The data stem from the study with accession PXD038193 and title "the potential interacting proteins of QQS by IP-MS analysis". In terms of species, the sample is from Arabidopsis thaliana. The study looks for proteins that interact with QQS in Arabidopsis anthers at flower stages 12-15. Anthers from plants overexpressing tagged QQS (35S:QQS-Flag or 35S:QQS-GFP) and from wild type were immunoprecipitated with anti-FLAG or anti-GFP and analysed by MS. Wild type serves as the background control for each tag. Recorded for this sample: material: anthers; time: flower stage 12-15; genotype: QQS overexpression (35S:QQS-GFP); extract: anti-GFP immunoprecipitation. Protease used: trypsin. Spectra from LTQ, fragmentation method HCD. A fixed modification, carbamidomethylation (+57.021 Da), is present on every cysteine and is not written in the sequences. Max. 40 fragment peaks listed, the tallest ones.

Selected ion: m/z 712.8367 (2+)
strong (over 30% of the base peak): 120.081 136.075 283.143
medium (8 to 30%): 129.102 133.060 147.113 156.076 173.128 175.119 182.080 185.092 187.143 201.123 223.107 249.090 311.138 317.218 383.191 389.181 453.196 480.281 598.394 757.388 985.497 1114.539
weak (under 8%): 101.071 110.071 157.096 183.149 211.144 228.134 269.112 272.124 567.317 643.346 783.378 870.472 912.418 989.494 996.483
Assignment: YFEDLNYYGLK
P(correct): 0.90
Elemental formula: C69H93N13O20; Precursor mass error: -5.0 ppm; Matched intensity: 56%; Measured neutral mass: 1423.659 Da; Residues the ladder does not order: Y1-F2, G9-L10
Fragment matches: Imm-F 120.081; y1-H2O 129.102; Imm-Y 136.075; y1 147.113; internal LN 228.134; a2 283.143; b2 311.138; y3 317.218; y4 480.281; y5 643.346; y6 757.388; y7 870.472; y8 985.497; y9 1114.539